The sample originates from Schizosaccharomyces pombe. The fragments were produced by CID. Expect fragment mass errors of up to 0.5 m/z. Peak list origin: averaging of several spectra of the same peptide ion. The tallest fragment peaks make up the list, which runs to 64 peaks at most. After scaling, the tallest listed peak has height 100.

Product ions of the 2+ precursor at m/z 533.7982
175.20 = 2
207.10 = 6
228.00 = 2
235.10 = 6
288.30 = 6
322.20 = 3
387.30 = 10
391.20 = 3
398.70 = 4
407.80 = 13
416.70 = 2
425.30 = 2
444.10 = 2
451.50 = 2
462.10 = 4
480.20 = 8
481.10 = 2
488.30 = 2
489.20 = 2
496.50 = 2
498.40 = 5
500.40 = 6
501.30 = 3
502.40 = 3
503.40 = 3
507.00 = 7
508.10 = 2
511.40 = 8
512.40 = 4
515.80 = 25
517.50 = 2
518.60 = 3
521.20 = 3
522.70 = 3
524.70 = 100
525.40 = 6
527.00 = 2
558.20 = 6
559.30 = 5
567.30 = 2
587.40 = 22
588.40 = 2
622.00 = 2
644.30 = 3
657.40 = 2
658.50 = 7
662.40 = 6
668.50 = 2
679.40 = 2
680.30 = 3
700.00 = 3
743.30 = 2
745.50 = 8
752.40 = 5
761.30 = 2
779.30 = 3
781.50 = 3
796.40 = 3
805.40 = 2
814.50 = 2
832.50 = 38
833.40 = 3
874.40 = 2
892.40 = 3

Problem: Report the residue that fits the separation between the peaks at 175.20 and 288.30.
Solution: Taking the difference yields 113.10, in agreement with leucine or isoleucine (L/I), residue mass 113.08.

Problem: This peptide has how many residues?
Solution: The peptide is 10 residues long.

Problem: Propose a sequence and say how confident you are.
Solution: AYSSASIVLR
Est. probability: 0.99
Lower-ranked matches: none in contention

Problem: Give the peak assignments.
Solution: 524.70 (p-H2O++) | 832.50 (y_8+) | 587.40 (y_5+) | 407.80 (y_8-H2O++) | 387.30 (y_3+) | 745.50 (y_7+) | 480.20 (b_5+) | 658.50 (y_6+) | 235.10 (b_2+) | 207.10 (a_2+) | 288.30 (y_2+) | 500.40 (y_4+) | 662.40 (b_7-H2O+) | 322.20 (b_3+) | 892.40 (b_9+) | 833.40 (y_8+ M+1) | 680.30 (b_7+) | 501.30 (y_4+ M+1) | 391.20 (b_4-H2O+) | 814.50 (y_8-H2O+) | 175.20 (y_1+) | 567.30 (b_6+) | 481.10 (b_5+ M+1) | 874.40 (b_9-H2O+) | 588.40 (y_5+ M+1)

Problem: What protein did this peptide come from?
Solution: T-complex protein 1 subunit alpha (cct1, O94501), residues 374 to 383.